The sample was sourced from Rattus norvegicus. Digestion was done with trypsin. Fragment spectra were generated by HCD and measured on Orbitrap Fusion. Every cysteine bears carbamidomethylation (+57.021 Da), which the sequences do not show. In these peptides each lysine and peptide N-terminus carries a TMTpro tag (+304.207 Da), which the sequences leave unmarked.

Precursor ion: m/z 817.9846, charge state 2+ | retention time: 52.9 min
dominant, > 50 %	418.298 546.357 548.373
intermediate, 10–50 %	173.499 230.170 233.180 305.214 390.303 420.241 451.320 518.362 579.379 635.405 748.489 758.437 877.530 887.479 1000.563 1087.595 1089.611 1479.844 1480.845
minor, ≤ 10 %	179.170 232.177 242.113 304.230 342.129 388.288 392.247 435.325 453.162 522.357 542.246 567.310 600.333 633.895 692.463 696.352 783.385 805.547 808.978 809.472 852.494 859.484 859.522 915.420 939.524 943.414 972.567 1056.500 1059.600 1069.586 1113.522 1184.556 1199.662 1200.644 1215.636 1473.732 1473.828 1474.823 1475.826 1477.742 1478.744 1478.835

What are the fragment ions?
548.373 y2; 546.357 b2; 418.298 b1; 305.214 whole tag; 451.320 y1; 1089.611 y7; 635.405 y3; 390.303 a1; 887.479 b5; 758.437 b4; 1000.563 b6; 1087.595 b7; 518.362 a2; 748.489 y4; 877.530 y5; 342.129 internal-PDE; 1069.586 b7-H2O; 1200.644 y8-NH3; 600.333 y8-H2O^2+; 809.472 precursor-NH3^2+; 972.567 a6; 859.522 y5-H2O; 808.978 precursor-H2O^2+; 859.484 a5; 1199.662 y8-H2O; 1059.600 a7; 542.246 internal-PDELS

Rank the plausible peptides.
LQPDELSPK
ID confidence: 0.99
Probable second peptide in the scan: DFESCLGAK, 2+, precursor 817.94. Ions: 522.357 y2; 567.310 b2; 579.379 y3; 692.463 y4; 696.352 b3; 783.385 b4; 852.494 y5; 939.524 y6; 943.414 b5; 1056.500 b6; 1113.522 b7; 1184.556 b8; 1215.636 y8